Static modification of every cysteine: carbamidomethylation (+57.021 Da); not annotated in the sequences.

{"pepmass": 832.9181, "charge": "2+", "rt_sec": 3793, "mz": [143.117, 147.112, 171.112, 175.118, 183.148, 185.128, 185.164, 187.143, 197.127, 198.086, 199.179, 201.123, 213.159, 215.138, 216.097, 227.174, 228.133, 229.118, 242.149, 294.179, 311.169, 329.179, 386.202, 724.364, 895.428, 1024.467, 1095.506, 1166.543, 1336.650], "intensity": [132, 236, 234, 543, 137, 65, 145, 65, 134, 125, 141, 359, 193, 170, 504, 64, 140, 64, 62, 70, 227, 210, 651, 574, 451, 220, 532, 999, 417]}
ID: NTLGIAAEGNPFADFK (0.99)
Modifications: none | Formula: C75H113N19O24 | Precursor mass error: +0.6 ppm | Precursor neutral mass: 1663.822 Da
Ion assignments: 1166.543: y11; 386.202: b4; 724.364: y6; 1095.506: y10; 216.097: b2; 895.428: y8; 1336.650: y13; 147.112: y1; 171.112: internal LG; 311.169: b3-H2O; 1024.467: y9; 329.179: b3; 215.138: internal TL; 197.127: internal TL-H2O; 143.117: internal LG-CO; 198.086: b2-H2O; 294.179: y2; 187.143: internal TL-CO; 185.128: internal IA; 242.149: internal GIA

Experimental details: Conditions of this sample: organism: Homo sapiens; material: dental calculus (ancient). Protein cleavage by trypsin. Data acquired on Q Exactive HF.